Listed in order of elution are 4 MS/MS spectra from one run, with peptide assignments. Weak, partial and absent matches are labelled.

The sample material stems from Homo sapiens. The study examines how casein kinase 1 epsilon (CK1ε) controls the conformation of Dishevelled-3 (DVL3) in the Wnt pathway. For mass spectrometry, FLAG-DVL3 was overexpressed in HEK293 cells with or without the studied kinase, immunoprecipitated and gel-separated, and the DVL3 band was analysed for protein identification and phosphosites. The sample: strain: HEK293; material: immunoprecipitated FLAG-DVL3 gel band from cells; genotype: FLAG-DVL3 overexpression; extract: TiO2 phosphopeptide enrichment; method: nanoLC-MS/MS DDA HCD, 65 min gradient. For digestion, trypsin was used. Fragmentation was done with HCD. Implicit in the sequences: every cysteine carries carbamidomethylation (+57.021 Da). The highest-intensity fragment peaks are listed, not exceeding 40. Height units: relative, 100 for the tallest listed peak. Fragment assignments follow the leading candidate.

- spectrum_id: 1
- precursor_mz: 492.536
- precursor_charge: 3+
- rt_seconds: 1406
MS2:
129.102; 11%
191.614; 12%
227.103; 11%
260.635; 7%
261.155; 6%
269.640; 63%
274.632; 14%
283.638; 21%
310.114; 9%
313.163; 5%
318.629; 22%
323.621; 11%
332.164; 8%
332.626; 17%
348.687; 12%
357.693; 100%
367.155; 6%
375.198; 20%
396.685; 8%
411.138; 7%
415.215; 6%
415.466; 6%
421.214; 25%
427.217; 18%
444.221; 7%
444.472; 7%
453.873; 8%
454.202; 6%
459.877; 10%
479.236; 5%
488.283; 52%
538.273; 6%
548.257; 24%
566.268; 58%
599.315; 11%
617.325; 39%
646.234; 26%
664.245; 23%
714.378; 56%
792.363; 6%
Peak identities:
ion	m/z
y(2) +NK	261.155
y(3) +N	375.198
y(4) +L	488.283
y(5) +E	617.325
y(6) +P	714.378
y(6)^2	357.693
b(3) +SRS(ph)	411.138
y(1)-18	129.102
y(5)-18	599.315
y(6)-18^2	348.687
b(3)-98	313.163
b(6)-98	664.245
b(6)-98^2	332.626
precursor-98^3	459.877
internal-PE	227.103
Peptide: SRS(ph)PSS(ph)PELNNK
How sure: less likely
Also possible: SRS(ph)PS(ph)SPELNNK (less likely); S(ph)RSPSS(ph)PELNNK (less likely); S(ph)RSPS(ph)SPELNNK (less likely)
Precursor neutral mass: 1474.586 Da

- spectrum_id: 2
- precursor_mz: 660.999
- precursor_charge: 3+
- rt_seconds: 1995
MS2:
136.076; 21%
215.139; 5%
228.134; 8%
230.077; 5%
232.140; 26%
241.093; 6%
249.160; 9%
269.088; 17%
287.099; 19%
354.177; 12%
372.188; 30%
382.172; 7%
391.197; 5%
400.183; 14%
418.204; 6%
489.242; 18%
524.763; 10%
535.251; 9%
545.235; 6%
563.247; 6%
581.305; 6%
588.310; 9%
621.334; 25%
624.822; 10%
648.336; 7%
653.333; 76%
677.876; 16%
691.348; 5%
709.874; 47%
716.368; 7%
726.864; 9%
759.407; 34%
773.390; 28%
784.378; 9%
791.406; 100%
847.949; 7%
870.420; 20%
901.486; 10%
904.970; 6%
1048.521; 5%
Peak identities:
ion	m/z
y(2) +GR	232.140
y(4) +AD	418.204
y(5) +A	489.242
y(6) +V	588.310
y(8) +GA	716.368
y(9) +G	773.390
y(10) +K	901.486
y(11) +M(ox)	1048.521
y(11)^2	524.763
y(12)^2 +I	581.305
y(13)^2 +S	624.822
y(14)^2 +G	653.333
y(15)^2 +I	709.874
y(16)^2 +Y	791.406
y(17)^2 +I	847.949
y(19)^2 +GG	904.970
b(3) +GDG	230.077
b(4) +G	287.099
b(5) +I	400.183
b(6) +Y	563.247
y(14)-64^2	621.334
y(15)-64^2	677.876
y(16)-64^2	759.407
b(4)-18	269.088
b(5)-18	382.172
b(6)-18	545.235
a(5)	372.188
a(6)	535.251
internal-GGI	228.134
internal-GGIY	391.197
imm Y	136.076
Peptide: GDGGIYIGSIM(ox)KGGAVAADGR
How sure: almost certain
Also possible: none
PTMs: oxidation on M11
Formula: C83H137N25O29S
Share of listed intensity explained: 88%
Precursor neutral mass: 1979.975 Da
Order not fixed by the main ion series: G1-D2, G14-A15, A18-D19, G20-R21

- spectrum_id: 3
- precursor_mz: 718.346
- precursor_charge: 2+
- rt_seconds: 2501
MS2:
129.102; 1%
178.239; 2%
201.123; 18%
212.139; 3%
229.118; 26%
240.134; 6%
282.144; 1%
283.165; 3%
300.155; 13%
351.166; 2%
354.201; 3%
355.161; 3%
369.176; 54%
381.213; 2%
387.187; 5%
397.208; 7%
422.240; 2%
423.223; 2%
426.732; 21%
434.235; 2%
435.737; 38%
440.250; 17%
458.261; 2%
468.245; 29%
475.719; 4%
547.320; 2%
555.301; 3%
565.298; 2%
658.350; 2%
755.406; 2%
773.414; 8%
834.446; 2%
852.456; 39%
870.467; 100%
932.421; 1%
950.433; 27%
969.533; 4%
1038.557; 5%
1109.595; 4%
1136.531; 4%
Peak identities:
ion	m/z
y(4)	434.235
y(5) +L	547.320
y(7) +PE	773.414
y(8) +P	870.467
y(8)^2	435.737
y(9) +V	969.533
y(10) +S(ph)	1136.531
b(2) +DL	229.118
b(3) +A	300.155
y(6)-18	658.350
y(7)-18	755.406
y(8)-18	852.456
y(8)-18^2	426.732
y(10)-98	1038.557
y(11)-98	1109.595
y(11)-98^2	555.301
b(3)-18	282.144
b(4)-98	369.176
b(5)-98	468.245
b(6)-98	565.298
a(2)	201.123
internal-VPPE	423.223
Peptide: DLAS(ph)VPPELTASR
How sure: almost certain
Also possible: none
PTMs: phosphorylation on S4
Formula: C58H99N16O24P
Share of listed intensity explained: 80%
Precursor neutral mass: 1434.677 Da
Order not fixed by the main ion series: D1-L2, P7-E8, T10-R13

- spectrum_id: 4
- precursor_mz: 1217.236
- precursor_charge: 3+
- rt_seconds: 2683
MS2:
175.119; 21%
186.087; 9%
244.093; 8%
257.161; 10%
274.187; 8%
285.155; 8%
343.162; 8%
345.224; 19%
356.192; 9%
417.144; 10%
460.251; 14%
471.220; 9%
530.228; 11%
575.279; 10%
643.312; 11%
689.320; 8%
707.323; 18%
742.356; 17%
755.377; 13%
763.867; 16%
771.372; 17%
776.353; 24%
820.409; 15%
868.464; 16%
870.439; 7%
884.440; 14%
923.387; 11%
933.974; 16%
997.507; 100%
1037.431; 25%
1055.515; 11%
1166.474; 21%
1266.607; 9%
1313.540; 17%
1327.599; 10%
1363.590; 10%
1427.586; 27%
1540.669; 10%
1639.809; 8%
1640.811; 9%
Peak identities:
ion	m/z
y(1) +R	175.119
y(2) +V	274.187
y(3) +A	345.224
y(4) +D	460.251
y(5) +D	575.279
y(6) +N	689.320
y(7) +S	776.353
y(8) +M(ox)	923.387
y(9) +N	1037.431
y(10) +E	1166.474
y(11) +F	1313.540
y(12) +N	1427.586
y(13) +I	1540.669
b(3) +GGA	186.087
b(4) +V	285.155
b(5) +A	356.192
b(9)	755.377
b(10) +I	868.464
b(11) +E	997.507
b(14) +PGD	1266.607
b(15)^2 +M(ox)	707.323
b(16)^2 +L	763.867
b(17) +L	1639.809
b(17)^2	820.409
b(18)^2 +Q	884.440
b(19)^2 +V	933.974
b(21)^2 +NE	1055.515
y(2)-17	257.161
y(12)-64	1363.590
internal-NE	244.093
internal-VNE	343.162
internal-PGDM(ox)	417.144
internal-QVNE	471.220
internal-PGDM(ox)L	530.228
internal-PGDM(ox)LL	643.312
b(17)+i	1640.811
Peptide: GGAVAADGRIEPGDM(ox)LLQVNEINFENM(ox)SNDDAVR
How sure: almost certain
Also possible: none
PTMs: oxidation on M15 and oxidation on M27
Formula: C150H241N45O57S2
Share of listed intensity explained: 92%
Precursor neutral mass: 3648.686 Da
Order not fixed by the main ion series: G1-A3, A6-R9, P12-D14, N20-E21